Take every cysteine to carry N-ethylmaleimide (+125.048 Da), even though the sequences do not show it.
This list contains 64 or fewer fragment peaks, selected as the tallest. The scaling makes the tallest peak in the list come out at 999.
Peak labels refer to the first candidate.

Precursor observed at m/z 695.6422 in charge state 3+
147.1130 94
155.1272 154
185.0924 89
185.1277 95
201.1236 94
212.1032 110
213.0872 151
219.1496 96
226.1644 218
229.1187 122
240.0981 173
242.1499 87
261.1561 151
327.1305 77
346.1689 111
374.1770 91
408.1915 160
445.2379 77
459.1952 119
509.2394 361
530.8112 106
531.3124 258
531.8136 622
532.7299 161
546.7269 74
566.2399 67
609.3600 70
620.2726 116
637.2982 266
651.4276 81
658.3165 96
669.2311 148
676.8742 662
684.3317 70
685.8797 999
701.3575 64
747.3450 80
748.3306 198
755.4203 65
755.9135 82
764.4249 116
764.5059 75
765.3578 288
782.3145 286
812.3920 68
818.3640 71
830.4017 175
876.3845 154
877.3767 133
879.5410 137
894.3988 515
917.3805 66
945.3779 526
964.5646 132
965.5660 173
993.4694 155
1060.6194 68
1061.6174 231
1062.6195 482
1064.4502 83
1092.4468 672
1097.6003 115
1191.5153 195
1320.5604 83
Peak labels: 147.1130 y_1, 261.1561 y_2, 408.1915 y_3, 509.2394 y_4, 637.2982 y_5, 765.3578 y_6, 894.3988 y_7, 993.4694 y_8, 669.2311 b_5, 782.3145 b_6, 945.3779 b_7, 1092.4468 b_8, 546.7269 b_8(2+), 1191.5153 b_9, 1320.5604 b_10, 445.2379 y_4-CH4SO, 620.2726 y_5-NH3, 701.3575 y_6-CH4SO, 747.3450 y_6-H2O, 748.3306 y_6-NH3, 374.1770 y_6-H2O(2+), 830.4017 y_7-CH4SO, 876.3845 y_7-H2O, 877.3767 y_7-NH3, 917.3805 a_7, 1064.4502 a_8, 566.2399 internal-SHCI
Call: TDSHCIYFVEQQTM[+15.9949]NK, probability 99%
Monoisotopic mass: 2083.8979 Da
Precursor mass error: +3.3 ppm
Share of listed intensity explained: 44%
Backbone bonds with an ion: 11 of 15
Protein: GTPase-GDP dissociation stimulator vimar (vimar, A1Z6S7)
Protein positions: 346-361
Protein's organism: Drosophila melanogaster
Residues whose order the peaks leave open: T1-C5

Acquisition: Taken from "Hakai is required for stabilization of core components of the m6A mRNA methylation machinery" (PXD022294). The biological material was derived from Drosophila melanogaster. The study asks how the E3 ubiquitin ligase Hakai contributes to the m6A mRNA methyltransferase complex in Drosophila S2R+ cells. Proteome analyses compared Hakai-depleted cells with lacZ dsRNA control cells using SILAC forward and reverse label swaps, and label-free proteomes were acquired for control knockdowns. The sample: strain: S2R+; material: cells; silac mix: Hakai knockdown (heavy) vs lacZ control knockdown (light), forward. Enzymatic digestion was performed using trypsin. Mass spectrometer Q Exactive Plus, fragmentation HCD.